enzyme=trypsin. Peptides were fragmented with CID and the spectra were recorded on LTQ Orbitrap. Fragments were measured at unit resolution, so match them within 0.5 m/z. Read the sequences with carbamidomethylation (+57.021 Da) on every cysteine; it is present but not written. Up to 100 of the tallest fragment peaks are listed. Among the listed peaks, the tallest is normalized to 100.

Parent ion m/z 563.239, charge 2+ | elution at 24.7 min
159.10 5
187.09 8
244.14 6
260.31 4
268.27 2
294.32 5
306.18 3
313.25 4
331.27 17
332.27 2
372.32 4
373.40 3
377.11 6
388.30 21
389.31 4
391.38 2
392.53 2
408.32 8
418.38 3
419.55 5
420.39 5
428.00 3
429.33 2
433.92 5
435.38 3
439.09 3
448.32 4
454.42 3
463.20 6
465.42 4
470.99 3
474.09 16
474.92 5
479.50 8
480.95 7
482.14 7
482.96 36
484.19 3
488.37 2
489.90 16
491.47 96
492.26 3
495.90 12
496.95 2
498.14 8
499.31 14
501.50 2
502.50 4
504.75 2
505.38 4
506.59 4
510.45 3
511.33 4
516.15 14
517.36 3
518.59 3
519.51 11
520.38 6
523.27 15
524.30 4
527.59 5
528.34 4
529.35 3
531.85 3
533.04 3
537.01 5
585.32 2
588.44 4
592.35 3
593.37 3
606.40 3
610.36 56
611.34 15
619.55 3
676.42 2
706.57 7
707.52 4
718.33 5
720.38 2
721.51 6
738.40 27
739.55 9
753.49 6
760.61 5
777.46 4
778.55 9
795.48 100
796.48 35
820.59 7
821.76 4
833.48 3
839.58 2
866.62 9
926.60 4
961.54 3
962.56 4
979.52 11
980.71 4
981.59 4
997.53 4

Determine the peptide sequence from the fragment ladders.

For the precursor at m/z 563.239 in charge state 2+, the neutral mass is 1124.463 Da.

For the y series, read from the C-terminus and start from water plus a proton (19.018):
y2 294.32: +275.30 = possibly C(+57.02) + D, or F + K/Q, or K/Q + M(+15.99)
y3 408.32: +114.00 = N
y4 523.27: +114.95 = D
y5 610.36: +87.09 = S
y6 738.40: +128.04 = K/Q
y7 795.48: +57.08 = G
y8 981.59: +186.11 = W
Last y ion to whole peptide (MH+): 143.88 = possibly G + S

Series: b; read from: N-terminus; start: a proton (1.007):
b(n) 331.27: +330.26 = an unresolved gap
b(n) 388.30: +57.03 = G
b(n) 718.33: +330.03 = an unresolved gap
b(n) 979.52: +261.19 = possibly C(+57.02) + T, or F + N, or M(+15.99) + N
Beyond the last b ion, up to the whole peptide (MH+, less water): 127.94 = K/Q

The complement of y 294.32 lies 147.36 from b 979.52: F

These singly charged ions give only part of the sequence: {143.88}WG(K/Q)SDNF(K/Q).

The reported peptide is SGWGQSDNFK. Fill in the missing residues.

143.88: SG, 144.053 by calculation
Whole peptide: calculated 1124.489 Da, measured 1124.463.

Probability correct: 99%
Identified fragments:
- y7, 795.48
- y8++, 491.47
- y5, 610.36
- y7 13C, 796.48
- y6, 738.40
- b4, 388.30
- b3, 331.27
- y4, 523.27
- y5 13C, 611.34
- b5-NH3, 499.31
- b9, 979.52
- y6 13C, 739.55
- y3, 408.32
- y2, 294.32
- b7, 718.33
- W immonium, 159.10
- y4 13C, 524.30
- b3-H2O, 313.25
- b4 13C, 389.31
- y8, 981.59
- y7-H2O, 777.46
- b9 13C, 980.71
- y4-H2O, 505.38
- y5-H2O, 592.35
- b9-H2O, 961.54
- y6-H2O, 720.38
- b6-H2O, 585.32